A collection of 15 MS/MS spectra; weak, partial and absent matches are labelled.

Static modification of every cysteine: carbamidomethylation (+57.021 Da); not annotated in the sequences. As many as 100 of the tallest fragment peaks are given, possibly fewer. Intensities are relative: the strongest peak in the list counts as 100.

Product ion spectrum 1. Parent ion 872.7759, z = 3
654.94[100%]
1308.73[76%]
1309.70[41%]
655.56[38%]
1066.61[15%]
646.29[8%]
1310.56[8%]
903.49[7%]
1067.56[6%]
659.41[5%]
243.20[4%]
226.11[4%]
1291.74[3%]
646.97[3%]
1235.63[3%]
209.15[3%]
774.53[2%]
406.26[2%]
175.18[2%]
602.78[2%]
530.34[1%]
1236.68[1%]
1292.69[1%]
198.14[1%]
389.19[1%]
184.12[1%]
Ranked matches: none found

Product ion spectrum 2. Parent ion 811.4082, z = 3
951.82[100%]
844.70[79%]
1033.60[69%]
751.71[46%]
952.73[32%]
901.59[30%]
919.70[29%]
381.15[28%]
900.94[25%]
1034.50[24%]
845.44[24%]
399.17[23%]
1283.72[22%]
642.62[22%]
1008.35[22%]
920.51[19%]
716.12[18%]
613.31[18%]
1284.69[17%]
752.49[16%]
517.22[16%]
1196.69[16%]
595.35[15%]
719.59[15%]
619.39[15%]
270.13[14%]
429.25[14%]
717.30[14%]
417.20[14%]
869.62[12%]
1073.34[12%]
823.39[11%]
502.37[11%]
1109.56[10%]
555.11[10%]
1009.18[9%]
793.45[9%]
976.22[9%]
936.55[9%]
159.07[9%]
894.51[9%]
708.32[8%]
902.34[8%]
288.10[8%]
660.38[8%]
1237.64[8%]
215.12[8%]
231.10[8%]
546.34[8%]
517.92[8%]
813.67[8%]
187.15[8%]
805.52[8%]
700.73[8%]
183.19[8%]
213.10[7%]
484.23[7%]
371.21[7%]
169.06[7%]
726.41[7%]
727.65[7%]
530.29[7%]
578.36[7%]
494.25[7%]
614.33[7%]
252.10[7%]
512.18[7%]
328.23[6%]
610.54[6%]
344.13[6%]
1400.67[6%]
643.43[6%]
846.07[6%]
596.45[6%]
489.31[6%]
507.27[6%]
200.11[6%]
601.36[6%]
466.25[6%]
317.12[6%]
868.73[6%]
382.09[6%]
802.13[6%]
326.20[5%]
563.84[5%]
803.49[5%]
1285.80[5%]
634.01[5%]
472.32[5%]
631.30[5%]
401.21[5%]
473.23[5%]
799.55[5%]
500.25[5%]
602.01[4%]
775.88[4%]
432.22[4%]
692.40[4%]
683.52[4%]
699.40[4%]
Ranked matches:
#1 GTGSEGNILVSISS(+79.97)RS(+79.97)LRGIIR [unlikely, 35%]
#2 GTGSEGNILVS(+79.97)ISSRS(+79.97)LRGIIR [unlikely, 30%]
#3 GTGSEGNILVSIS(+79.97)SRS(+79.97)LRGIIR [unlikely, 20%]
Positional isomers that this scan does not fully resolve.
Fragment ions for the first candidate: [(159.07, "b2"), (270.13, "y2-H2O"), (288.10, "y2"), (401.21, "y3"), (432.22, "b5"), (489.31, "b6"), (502.37, "y12 3+"), (660.38, "y11-H3PO4 2+"), (716.12, "b8 or b20 3+"), (793.45, "y13-H2O 2+"), (894.51, "y7"), (900.94, "b17-H2O 2+"), (951.82, "y17-H3PO4 2+"), (1033.60, "y8-NH3"), (1034.50, "y8-NH3 iso1"), (1073.34, "b20 2+"), (1109.56, "y19 2+")]

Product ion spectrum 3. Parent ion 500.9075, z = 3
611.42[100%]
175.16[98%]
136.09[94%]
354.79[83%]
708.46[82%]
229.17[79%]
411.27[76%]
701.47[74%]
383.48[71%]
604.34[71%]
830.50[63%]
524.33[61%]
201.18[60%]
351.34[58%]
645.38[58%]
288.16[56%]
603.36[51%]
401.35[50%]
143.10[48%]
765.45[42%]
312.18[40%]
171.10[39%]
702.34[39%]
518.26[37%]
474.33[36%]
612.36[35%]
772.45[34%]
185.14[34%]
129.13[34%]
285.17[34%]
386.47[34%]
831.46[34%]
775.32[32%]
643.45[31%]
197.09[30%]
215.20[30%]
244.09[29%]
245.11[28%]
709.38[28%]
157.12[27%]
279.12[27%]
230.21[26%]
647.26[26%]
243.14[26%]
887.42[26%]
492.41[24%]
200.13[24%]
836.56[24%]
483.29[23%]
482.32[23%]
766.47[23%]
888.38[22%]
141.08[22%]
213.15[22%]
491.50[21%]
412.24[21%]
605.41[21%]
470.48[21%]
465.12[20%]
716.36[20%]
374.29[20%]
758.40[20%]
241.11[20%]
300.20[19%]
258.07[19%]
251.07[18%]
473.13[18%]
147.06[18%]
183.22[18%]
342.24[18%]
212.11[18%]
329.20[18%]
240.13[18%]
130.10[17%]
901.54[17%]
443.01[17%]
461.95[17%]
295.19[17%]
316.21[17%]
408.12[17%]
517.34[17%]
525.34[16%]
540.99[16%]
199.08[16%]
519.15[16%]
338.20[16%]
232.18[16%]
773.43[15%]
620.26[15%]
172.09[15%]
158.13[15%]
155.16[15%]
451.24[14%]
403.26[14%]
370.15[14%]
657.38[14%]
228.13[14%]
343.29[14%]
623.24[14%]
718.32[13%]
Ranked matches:
#1 VTEGSRST(+79.97)ESVLR [possible, 40%]
#2 VTEGSRS(+79.97)TESVLR [unlikely, 30%]
#3 VT(+79.97)EGSRSTESVLR [unlikely, 15%]
#4 VTEGS(+79.97)RSTESVLR [unlikely, 10%]
Positional isomers that this scan does not fully resolve.
Fragment ions for the first candidate: [(157.12, "y1-H2O"), (175.16, "y1"), (201.18, "b2"), (288.16, "y2"), (312.18, "b3-H2O"), (474.33, "y4"), (603.36, "y5"), (701.47, "y12 2+")]

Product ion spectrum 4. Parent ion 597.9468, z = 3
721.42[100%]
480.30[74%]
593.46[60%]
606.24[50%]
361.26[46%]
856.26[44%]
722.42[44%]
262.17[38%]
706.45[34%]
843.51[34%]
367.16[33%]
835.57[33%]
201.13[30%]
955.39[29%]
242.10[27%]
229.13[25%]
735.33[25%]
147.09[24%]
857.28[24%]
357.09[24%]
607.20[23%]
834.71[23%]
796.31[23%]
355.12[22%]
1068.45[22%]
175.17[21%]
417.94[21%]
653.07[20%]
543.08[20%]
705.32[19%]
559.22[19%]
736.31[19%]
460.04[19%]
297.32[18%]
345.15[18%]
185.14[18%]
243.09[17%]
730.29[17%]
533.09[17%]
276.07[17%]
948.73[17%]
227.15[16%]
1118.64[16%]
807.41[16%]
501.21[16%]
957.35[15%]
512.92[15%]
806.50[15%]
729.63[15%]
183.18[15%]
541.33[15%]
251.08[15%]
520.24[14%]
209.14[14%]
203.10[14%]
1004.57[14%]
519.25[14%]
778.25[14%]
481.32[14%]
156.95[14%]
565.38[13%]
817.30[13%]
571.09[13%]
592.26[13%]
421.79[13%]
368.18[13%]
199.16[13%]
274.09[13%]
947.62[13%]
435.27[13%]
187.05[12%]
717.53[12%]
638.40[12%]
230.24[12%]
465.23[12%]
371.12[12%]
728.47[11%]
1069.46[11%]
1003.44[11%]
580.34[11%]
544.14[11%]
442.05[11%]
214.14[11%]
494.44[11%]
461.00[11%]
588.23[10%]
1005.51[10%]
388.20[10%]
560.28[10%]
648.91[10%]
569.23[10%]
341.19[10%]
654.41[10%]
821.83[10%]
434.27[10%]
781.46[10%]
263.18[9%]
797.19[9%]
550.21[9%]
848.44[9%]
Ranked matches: none found

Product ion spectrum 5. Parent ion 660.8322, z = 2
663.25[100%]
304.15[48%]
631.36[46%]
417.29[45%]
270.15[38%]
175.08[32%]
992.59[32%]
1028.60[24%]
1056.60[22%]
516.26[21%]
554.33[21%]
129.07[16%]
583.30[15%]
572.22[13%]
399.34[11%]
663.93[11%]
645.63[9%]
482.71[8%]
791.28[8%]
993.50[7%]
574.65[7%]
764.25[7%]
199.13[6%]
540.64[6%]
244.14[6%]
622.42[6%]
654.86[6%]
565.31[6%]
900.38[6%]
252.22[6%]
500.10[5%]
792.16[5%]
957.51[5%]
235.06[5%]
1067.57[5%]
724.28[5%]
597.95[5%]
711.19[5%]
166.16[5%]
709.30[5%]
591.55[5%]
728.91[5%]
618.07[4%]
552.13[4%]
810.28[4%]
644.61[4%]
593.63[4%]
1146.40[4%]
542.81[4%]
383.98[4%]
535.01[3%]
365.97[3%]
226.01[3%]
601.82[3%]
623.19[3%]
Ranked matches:
#1 S(+79.97)ALDPVGALLER [probable, 95%]
Calculated monoisotopic mass: 1319.6486 Da
Fragment ions: [(175.08, "y1"), (304.15, "y2"), (399.34, "y3-H2O"), (417.29, "y3"), (565.31, "b6-H3PO4"), (583.30, "y5-H2O"), (622.42, "b7-H3PO4"), (663.25, "b6"), (791.28, "b8"), (1146.40, "b11")]

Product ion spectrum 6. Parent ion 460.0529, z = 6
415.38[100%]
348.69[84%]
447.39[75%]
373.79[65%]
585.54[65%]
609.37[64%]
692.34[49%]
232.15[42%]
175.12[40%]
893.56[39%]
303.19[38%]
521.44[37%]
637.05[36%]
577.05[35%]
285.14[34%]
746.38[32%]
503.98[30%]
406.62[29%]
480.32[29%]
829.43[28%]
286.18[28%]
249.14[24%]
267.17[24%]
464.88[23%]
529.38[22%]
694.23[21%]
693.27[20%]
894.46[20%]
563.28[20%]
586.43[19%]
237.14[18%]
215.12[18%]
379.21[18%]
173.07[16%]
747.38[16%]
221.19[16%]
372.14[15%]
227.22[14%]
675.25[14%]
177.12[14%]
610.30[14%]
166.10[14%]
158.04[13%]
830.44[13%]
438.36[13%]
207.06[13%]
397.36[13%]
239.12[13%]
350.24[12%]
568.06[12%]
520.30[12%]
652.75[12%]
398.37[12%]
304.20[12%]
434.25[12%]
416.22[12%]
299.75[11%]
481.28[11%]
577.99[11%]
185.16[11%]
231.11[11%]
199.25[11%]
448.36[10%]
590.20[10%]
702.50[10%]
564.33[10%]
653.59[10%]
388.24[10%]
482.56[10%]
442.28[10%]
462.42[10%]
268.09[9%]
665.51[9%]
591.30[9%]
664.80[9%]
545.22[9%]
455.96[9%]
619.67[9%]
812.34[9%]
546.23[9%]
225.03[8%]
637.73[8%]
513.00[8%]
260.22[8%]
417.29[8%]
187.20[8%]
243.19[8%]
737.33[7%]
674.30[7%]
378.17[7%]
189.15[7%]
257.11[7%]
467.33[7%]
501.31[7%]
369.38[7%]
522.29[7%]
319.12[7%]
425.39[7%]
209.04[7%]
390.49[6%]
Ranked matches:
#1 FTADHS(+79.97)VLREFYRGATRT(+79.97)IAAGR [unlikely, 30%]
#2 FTADHS(+79.97)VLREFYRGAT(+79.97)RTIAAGR [unlikely, 25%]
#3 FT(+79.97)ADHSVLREFYRGATRT(+79.97)IAAGR [unlikely, 10%]
#4 FT(+79.97)ADHSVLREFYRGAT(+79.97)RTIAAGR [unlikely, 10%]
Positional isomers that this scan does not fully resolve.
Fragment ions for the first candidate: [(175.12, "y1"), (215.12, "y2-NH3"), (231.11, "b2-H2O"), (232.15, "y2"), (249.14, "b2"), (285.14, "y3-H2O"), (303.19, "y3"), (692.34, "b11 2+")]

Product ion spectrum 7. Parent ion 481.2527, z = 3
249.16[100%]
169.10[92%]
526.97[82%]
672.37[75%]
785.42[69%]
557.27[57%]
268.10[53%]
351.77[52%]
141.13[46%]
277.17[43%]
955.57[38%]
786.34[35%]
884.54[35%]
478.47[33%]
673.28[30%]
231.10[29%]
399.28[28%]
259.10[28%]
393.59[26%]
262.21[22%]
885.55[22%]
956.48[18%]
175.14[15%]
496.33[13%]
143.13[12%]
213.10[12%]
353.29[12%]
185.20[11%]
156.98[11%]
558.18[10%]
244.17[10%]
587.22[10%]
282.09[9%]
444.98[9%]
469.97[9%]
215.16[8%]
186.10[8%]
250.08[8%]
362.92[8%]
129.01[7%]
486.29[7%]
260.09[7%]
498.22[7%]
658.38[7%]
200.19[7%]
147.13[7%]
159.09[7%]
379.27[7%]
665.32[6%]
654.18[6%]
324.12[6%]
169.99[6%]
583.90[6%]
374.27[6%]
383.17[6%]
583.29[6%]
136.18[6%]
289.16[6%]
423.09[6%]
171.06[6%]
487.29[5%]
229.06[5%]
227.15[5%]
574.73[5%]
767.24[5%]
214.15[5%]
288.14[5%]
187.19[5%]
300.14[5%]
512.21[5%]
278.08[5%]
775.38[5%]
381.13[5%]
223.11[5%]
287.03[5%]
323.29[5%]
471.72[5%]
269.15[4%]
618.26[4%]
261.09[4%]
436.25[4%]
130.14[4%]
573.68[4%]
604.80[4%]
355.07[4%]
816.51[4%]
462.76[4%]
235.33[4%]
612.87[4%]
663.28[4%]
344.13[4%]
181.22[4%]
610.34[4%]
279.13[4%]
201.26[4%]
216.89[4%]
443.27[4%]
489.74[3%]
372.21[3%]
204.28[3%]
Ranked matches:
#1 VSTKGS(+79.97)SGTLAVVR [possible, 40%]
#2 VSTKGSS(+79.97)GTLAVVR [possible, 40%]
Positional isomers that this scan does not fully resolve.
Fragment ions for the first candidate: [(156.98, "y1-H2O"), (159.09, "a2"), (169.10, "b2-H2O"), (175.14, "y1"), (288.14, "b3"), (399.28, "b4-NH3"), (486.29, "b11-H3PO4 2+"), (557.27, "y5"), (558.18, "y5 iso1"), (658.38, "y6")]

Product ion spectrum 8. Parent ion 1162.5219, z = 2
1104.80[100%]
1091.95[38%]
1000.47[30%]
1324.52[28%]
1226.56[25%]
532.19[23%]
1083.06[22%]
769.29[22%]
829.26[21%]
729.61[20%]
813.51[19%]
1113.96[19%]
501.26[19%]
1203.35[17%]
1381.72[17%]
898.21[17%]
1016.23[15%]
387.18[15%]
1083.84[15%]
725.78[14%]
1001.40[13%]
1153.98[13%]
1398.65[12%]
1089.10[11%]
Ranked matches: unassigned

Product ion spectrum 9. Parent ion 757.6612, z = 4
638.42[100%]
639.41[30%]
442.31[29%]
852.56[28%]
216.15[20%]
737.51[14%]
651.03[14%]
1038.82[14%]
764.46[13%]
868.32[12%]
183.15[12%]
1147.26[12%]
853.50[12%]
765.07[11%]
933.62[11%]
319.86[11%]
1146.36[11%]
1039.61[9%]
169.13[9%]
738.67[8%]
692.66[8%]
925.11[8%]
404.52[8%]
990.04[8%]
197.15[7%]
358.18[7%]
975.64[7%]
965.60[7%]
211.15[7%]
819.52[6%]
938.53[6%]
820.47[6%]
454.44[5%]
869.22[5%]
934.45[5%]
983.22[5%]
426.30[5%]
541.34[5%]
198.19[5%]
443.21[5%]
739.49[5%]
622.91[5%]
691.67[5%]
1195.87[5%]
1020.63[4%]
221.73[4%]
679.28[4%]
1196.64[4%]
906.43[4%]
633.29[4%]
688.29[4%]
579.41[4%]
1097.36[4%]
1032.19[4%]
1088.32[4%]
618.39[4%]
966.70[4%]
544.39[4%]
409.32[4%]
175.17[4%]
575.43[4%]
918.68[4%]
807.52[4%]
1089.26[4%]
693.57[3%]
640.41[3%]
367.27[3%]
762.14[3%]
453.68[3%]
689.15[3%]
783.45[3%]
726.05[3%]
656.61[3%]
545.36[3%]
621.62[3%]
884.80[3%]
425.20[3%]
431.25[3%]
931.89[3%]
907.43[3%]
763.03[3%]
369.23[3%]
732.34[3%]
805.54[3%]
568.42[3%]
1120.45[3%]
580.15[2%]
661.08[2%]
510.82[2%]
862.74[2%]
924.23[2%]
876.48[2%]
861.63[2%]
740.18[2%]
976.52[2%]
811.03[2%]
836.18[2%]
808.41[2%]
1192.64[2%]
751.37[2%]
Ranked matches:
#1 SKPIPIM(+15.99)PAS(+79.97)PQKGHAVNLLDVPVPVAR [confident, 99%]
Calculated monoisotopic mass: 3026.6140 Da
Fragment ions: [(175.17, "y1"), (216.15, "b2"), (319.86, "y6 2+"), (409.32, "b4-NH3"), (426.30, "b4"), (442.31, "y4"), (443.21, "y4 iso1"), (510.82, "b10-H3PO4 2+"), (541.34, "y5"), (638.42, "y6"), (639.41, "y6 iso1"), (651.03, "b18 3+"), (737.51, "y7"), (738.67, "y7 iso1"), (765.07, "b14 2+"), (783.45, "b7"), (852.56, "y8"), (853.50, "y8 iso1"), (868.32, "y24 3+"), (933.62, "b9-H2O"), (934.45, "b9-H2O iso1"), (965.60, "y9"), (966.70, "y9 iso1"), (983.22, "b19-H3PO4 2+"), (1020.63, "b10-H3PO4"), (1097.36, "b21-H3PO4 2+"), (1146.36, "b21 2+"), (1192.64, "y11")]

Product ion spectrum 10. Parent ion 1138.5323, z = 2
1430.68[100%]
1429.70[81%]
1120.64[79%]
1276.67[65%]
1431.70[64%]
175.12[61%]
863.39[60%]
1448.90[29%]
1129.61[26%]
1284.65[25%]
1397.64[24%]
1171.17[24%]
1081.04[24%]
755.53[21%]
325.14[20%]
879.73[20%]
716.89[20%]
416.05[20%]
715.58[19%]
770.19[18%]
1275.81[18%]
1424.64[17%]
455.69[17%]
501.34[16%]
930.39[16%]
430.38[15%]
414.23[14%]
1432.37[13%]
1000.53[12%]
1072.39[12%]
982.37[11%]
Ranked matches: unknown

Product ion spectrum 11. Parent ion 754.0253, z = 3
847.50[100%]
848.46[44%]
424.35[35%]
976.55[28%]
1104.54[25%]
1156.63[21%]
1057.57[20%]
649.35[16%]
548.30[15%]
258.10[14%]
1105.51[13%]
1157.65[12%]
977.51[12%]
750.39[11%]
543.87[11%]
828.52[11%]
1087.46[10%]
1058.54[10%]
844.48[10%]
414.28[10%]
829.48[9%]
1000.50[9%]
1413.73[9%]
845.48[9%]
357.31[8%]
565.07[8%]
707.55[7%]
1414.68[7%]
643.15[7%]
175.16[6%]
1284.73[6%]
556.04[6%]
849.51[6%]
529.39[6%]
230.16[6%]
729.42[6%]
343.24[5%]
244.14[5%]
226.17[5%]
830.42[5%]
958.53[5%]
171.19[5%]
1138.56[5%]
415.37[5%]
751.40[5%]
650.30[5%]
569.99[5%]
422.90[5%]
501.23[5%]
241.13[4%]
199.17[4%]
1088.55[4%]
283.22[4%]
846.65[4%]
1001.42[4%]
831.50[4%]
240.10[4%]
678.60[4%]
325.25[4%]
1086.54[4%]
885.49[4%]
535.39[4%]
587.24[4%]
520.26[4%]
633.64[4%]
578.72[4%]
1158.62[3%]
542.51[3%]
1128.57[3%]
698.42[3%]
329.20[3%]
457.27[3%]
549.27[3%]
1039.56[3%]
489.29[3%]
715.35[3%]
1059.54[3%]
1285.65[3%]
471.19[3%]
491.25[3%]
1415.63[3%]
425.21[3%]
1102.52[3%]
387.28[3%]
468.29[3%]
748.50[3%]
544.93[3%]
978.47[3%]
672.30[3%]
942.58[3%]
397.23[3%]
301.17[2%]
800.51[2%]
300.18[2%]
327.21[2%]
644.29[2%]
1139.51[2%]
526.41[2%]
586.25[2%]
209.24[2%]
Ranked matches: no peptide assigned

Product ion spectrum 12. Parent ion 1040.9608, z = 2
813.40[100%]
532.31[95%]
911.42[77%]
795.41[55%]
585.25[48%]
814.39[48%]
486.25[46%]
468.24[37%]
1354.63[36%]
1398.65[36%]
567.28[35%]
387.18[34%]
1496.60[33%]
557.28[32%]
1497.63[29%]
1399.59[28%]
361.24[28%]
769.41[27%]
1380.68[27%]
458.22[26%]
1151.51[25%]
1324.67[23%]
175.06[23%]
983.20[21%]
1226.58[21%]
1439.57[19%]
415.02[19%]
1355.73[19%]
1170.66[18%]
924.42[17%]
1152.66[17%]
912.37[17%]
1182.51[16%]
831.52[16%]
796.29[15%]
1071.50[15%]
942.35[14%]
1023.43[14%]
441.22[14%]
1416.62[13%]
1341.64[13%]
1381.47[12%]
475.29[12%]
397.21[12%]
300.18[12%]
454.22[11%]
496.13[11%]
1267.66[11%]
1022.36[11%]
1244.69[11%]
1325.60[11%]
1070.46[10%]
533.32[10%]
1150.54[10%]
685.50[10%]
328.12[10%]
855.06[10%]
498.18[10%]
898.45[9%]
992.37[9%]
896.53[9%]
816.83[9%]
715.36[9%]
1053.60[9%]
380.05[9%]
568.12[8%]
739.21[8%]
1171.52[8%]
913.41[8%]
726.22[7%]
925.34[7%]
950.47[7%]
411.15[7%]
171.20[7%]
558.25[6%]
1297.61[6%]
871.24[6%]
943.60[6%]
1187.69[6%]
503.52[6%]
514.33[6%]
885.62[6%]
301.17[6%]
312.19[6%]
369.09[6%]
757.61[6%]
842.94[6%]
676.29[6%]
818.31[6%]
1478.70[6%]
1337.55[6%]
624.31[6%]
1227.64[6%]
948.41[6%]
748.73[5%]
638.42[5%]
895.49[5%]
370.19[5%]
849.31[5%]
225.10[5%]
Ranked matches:
#1 VASGGGGVGDGVQEPT(+79.97)TGNWR [likely, 70%]
#2 VASGGGGVGDGVQEPTT(+79.97)GNWR [unlikely, 30%]
Positional isomers that this scan does not fully resolve.
Fragment ions for the first candidate: [(171.20, "b2"), (175.06, "y1"), (361.24, "y2"), (411.15, "b6-H2O"), (458.22, "a7 or y3-NH3"), (468.24, "b7-H2O"), (475.29, "y3"), (486.25, "b7"), (514.33, "y4-H2O"), (532.31, "y4"), (533.32, "y4 iso1"), (557.28, "a8"), (567.28, "b8-H2O"), (568.12, "b8-H2O iso1"), (585.25, "b8"), (624.31, "b9-H2O"), (813.40, "y7-H3PO4"), (814.39, "y6 or b11"), (895.49, "b12-H2O"), (911.42, "y7"), (912.37, "y7 iso1"), (1022.36, "y8-H2O"), (1023.43, "y8-NH3 or b13-H2O"), (1070.46, "y9-H3PO4"), (1150.54, "y9-H2O"), (1151.51, "y9-NH3"), (1152.66, "y9-NH3 iso1"), (1170.66, "b14"), (1171.52, "b14 iso1"), (1226.58, "y11-H3PO4"), (1227.64, "y11-H3PO4 iso1"), (1267.66, "b15 or y10"), (1324.67, "y11"), (1325.60, "y11 iso1"), (1341.64, "y12-H3PO4"), (1398.65, "y13-H3PO4"), (1399.59, "y13-H3PO4 iso1"), (1439.57, "y12"), (1478.70, "y13-H2O"), (1496.60, "y13"), (1497.63, "y13 iso1")]

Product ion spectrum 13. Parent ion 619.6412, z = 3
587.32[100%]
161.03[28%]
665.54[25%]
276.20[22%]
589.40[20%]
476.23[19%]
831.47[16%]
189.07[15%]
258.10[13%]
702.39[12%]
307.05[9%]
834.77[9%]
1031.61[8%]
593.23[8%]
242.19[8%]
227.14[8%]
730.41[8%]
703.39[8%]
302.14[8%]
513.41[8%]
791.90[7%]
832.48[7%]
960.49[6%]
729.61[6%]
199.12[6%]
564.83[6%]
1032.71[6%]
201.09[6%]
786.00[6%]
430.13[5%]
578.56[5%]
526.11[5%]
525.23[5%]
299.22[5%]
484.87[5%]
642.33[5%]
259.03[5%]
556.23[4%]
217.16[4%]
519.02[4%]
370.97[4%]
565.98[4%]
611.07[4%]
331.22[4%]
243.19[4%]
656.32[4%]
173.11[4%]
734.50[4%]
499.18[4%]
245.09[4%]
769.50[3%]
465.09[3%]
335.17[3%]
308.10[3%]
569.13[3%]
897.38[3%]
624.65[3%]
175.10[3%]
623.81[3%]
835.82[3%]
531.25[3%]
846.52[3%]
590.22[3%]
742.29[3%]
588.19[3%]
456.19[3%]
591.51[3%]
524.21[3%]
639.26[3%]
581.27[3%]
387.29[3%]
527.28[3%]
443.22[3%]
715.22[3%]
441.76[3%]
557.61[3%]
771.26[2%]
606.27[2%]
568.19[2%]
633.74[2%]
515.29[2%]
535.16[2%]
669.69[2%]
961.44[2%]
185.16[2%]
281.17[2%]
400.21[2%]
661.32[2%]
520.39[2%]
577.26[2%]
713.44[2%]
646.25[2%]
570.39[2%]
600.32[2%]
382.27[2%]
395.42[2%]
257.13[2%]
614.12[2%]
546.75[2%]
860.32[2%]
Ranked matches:
#1 GMLKT(+79.97)SKAEELLAEEK [likely, 75%]
#2 GMLKTS(+79.97)KAEELLAEEK [unlikely, 25%]
Positional isomers that this scan does not fully resolve.
Fragment ions for the first candidate: [(161.03, "a2"), (189.07, "b2"), (257.13, "b5-H3PO4 2+"), (258.10, "y2-H2O"), (276.20, "y2"), (302.14, "b3"), (400.21, "b8-H3PO4 2+"), (476.23, "y4"), (587.32, "prec-H3PO4 3+"), (589.40, "y5"), (590.22, "y5 iso1"), (593.23, "b5-H2O"), (600.32, "b6-H3PO4"), (642.33, "b12-H3PO4 2+"), (665.54, "y12-H3PO4 2+"), (702.39, "y6"), (831.47, "y7"), (832.48, "y7 iso1"), (834.77, "y14 2+"), (897.38, "b8"), (960.49, "y8"), (961.44, "y8 iso1"), (1031.61, "y9"), (1032.71, "y9 iso1")]

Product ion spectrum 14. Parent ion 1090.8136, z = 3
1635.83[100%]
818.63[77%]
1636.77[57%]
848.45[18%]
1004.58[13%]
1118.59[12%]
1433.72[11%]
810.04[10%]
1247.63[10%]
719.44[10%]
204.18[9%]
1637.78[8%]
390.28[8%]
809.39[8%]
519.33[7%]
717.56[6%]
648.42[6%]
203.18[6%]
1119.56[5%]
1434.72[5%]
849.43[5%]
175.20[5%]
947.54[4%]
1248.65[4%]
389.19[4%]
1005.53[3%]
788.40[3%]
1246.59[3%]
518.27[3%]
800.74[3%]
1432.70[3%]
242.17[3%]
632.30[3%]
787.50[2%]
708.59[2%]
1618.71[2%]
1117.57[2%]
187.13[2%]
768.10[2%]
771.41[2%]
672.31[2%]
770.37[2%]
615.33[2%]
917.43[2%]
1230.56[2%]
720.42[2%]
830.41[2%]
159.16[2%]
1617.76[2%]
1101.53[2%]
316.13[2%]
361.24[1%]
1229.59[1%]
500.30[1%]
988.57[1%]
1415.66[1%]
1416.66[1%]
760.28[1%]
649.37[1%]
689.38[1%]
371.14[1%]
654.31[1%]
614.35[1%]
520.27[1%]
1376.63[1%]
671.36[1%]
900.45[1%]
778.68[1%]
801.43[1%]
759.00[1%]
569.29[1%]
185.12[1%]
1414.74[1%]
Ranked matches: unassigned

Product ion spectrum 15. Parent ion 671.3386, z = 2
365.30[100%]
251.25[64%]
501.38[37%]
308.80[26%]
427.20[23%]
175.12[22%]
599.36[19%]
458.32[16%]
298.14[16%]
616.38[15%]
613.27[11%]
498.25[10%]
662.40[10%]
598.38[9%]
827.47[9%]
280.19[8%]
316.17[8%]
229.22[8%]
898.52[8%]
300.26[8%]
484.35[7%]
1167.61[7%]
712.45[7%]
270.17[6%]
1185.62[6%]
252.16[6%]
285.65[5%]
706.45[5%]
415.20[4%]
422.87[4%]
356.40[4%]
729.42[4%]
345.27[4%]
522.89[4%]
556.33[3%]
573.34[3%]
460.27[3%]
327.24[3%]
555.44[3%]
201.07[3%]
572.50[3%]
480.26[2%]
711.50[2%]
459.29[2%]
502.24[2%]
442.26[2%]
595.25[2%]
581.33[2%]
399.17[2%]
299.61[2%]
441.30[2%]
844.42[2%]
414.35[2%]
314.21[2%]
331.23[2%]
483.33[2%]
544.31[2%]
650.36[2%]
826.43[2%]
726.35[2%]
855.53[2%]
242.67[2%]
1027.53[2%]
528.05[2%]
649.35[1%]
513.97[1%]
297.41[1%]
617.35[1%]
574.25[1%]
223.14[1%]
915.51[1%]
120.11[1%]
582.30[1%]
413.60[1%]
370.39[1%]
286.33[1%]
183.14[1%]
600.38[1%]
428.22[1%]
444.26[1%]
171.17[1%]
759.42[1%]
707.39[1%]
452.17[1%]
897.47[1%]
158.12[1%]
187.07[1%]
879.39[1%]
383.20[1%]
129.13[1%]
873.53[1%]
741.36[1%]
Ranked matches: none found

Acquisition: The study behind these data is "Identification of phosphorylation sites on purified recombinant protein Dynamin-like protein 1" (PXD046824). Source organism: Homo sapiens. The study asks whether the mitochondrial fission GTPase Drp1 is phosphorylated at S579 by ERK2 kinase. Purified recombinant wild-type Drp1 or an S600D phosphomimetic mutant was phosphorylated in vitro by ERK2 and analysed by mass spectrometry to identify phosphorylation sites. Mass spectrometer: Orbitrap Fusion. Low-resolution MS/MS; allow 0.5 m/z on fragment masses.